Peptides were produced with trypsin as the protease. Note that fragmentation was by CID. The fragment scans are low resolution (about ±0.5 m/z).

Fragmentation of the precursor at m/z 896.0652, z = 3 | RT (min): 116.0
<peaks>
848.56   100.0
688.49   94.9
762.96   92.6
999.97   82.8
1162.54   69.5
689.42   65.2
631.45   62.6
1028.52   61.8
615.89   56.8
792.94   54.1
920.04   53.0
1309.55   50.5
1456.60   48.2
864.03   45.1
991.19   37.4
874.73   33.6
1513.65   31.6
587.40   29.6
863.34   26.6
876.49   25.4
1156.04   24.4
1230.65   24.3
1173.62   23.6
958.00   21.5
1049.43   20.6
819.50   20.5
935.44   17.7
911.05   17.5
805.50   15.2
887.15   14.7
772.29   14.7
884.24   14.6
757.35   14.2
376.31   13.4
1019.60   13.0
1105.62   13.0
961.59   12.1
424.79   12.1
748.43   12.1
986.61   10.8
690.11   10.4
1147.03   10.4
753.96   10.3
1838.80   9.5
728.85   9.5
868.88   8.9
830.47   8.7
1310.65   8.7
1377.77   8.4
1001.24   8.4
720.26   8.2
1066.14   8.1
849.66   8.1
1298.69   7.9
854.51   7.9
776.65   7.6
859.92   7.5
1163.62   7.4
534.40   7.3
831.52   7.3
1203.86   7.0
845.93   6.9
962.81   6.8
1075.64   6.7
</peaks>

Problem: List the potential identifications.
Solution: DMHGDSEYNIM[+15.9949]FGPDIC[+57.0215]GPGTK[+229.1629] - confident, 99%

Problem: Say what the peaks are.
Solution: [(376.31, "y1+"), (424.79, "y6++"), (534.40, "y3+"), (587.40, "y9++"), (615.89, "y10++"), (631.45, "y4+"), (688.49, "y5+"), (728.85, "b12++"), (748.43, "b13-H2O++"), (753.96, "y12-H2O++"), (757.35, "b13++"), (762.96, "y12++"), (772.29, "b7+"), (819.50, "y13++"), (830.47, "y6-H2O+"), (848.56, "y6+"), (849.66, "y6+ isotope"), (854.51, "b15-H2O++"), (863.34, "b15++"), (876.49, "y14++"), (911.05, "b16-H2O++"), (920.04, "b16++"), (935.44, "b8+"), (958.00, "y15++"), (961.59, "y7+"), (991.19, "b17-H2O++"), (999.97, "b17++"), (1019.60, "b18-H2O++"), (1028.52, "b18++"), (1049.43, "b9+"), (1066.14, "y17++"), (1105.62, "b20++"), (1147.03, "b21-H2O++"), (1156.04, "b21++"), (1162.54, "b10+"), (1163.62, "b10+ isotope"), (1173.62, "y9+"), (1230.65, "y10+"), (1309.55, "b11+"), (1310.65, "b11+ isotope"), (1377.77, "y11+"), (1456.60, "b12+"), (1513.65, "b13+"), (1838.80, "b16+")]

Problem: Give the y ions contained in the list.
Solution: y1, y3, y4, y5, y6, y7, y9, y10, y11, y12, y13, y14, y15 and y17.

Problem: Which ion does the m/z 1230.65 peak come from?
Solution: Peak at m/z 1230.65, assigned y10+: the last 10 residues (GPDICGPGTK), charge 1+.

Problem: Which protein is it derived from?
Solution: Calreticulin (Calr, P14211), residues 121 to 142.

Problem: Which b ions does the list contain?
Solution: b7, b8, b9, b10, b11, b12, b13, b15, b16, b17, b18, b20 and b21.